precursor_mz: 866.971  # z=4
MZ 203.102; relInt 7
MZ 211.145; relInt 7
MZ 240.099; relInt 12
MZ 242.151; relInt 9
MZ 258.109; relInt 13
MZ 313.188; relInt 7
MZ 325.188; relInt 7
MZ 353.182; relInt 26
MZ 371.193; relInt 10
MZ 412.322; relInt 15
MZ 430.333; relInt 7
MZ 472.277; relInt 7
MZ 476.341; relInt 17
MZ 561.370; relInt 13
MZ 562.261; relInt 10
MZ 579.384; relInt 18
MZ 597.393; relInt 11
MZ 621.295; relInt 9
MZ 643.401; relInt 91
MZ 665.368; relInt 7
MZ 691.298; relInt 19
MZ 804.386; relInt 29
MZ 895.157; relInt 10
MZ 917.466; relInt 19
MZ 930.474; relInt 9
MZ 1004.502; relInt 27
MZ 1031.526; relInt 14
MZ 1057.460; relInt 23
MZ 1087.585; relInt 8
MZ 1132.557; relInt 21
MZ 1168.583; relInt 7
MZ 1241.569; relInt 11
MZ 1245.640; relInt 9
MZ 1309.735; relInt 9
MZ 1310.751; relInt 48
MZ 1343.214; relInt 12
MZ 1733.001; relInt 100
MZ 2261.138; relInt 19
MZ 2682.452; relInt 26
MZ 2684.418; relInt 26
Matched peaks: 930.474 is y_8, 1031.526 is y_9, 1168.583 is y_10, 2261.138 is y_20, 895.157 is y_24^3, 258.109 is b_2, 371.193 is b_3, 240.099 is b_2-H2O, 353.182 is b_3-H2O, 665.368 is b_6-H2O
Sequence: EQLLQAVPLLVSHLQAESIVQHTYAAHALER
ID confidence: low, 60%
Other possibilities: none close

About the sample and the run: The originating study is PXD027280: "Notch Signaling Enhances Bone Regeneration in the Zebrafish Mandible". Species of origin: Danio rerio. The proteins were cleaved with trypsin. Recorded on Q Exactive HF. The peak lists were processed by MaxQuant, which moves fragments of known charge to their 1+ m/z.